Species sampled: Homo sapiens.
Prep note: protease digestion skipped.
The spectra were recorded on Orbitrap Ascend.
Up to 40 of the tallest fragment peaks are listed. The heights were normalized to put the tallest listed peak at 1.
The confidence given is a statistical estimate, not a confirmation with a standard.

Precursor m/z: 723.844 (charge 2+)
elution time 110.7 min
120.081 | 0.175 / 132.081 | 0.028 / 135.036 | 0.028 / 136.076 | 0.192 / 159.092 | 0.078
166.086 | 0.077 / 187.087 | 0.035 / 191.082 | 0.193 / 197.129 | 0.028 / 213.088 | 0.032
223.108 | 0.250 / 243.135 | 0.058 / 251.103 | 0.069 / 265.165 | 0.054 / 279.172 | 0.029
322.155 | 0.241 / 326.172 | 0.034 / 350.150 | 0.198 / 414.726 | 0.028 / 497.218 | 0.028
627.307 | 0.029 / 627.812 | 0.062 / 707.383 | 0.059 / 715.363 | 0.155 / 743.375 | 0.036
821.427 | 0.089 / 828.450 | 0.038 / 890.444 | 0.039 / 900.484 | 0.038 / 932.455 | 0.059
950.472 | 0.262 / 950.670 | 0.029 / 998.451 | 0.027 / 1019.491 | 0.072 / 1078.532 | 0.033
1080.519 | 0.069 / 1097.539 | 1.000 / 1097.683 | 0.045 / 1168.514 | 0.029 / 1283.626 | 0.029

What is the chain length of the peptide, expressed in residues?
11 residues.

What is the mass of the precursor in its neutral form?
Applying (m/z − 1.00728) × 2 yields 1445.673 Da.

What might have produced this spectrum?
YWFENTRNGLF
Assignment confidence: 0.99
Lower-ranked matches: n/a

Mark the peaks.
120.08 = F immonium | 136.08 = Y immonium | 159.09 = W immonium | 166.09 = y(1) | 279.17 = y(2) | 322.16 = a(2) | 350.15 = b(2) | 497.22 = b(3) | 707.38 = y(6) | 821.43 = y(7) | 932.46 = y(8)-H2O | 950.47 = y(8) | 1080.52 = y(9)-NH3 | 1097.54 = y(9) | 1168.51 = b(9) | 1283.63 = y(10)